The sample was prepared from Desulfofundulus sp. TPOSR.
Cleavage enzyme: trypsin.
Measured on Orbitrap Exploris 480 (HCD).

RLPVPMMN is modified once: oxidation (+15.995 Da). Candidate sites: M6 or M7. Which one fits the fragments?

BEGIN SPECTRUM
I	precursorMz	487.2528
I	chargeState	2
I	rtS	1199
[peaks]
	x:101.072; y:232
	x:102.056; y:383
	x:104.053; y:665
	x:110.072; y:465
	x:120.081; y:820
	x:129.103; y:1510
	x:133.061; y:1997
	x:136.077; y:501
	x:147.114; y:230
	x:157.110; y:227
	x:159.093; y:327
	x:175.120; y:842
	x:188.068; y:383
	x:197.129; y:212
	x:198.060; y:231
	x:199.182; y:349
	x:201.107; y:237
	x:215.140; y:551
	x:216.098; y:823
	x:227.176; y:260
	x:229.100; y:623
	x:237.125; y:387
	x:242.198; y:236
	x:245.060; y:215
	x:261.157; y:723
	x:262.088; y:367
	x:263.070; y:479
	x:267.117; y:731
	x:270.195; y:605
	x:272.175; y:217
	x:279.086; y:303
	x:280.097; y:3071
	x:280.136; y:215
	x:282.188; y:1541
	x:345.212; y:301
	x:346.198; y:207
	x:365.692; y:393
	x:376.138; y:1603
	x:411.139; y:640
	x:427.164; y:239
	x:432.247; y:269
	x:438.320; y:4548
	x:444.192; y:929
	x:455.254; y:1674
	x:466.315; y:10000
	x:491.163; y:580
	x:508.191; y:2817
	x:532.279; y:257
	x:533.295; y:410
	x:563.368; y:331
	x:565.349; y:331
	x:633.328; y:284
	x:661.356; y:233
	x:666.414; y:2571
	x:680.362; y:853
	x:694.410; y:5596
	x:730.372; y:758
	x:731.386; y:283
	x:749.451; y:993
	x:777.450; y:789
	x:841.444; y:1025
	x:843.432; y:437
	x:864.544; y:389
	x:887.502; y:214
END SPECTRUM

The modification is assigned to M7: RLPVPMM(+15.99)N. The ion evidence from y2 at 280.097 and b6 at 694.410 matches a modified M7 and not a modification on M6.

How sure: 99%
Peaks accounted for: 104.053 -> imm M, 133.061 -> y1, 197.129 -> internal PV, 201.107 -> internal PM-28, 216.098 -> y2-64, 229.100 -> internal PM, 242.198 -> a2, 262.088 -> y2-18, 263.070 -> y2-17, 270.195 -> b2, 279.086 -> internal MM(+15.99), 280.097 -> y2, 282.188 -> b5^2, 376.138 -> internal PMM(+15.99), 411.139 -> y3, 438.320 -> a4, 444.192 -> y4-64, 455.254 -> p-64^2, 466.315 -> b4, 491.163 -> y4-17, 508.191 -> y4, 563.368 -> b5, 666.414 -> a6, 694.410 -> b6, 777.450 -> b7-64, 841.444 -> b7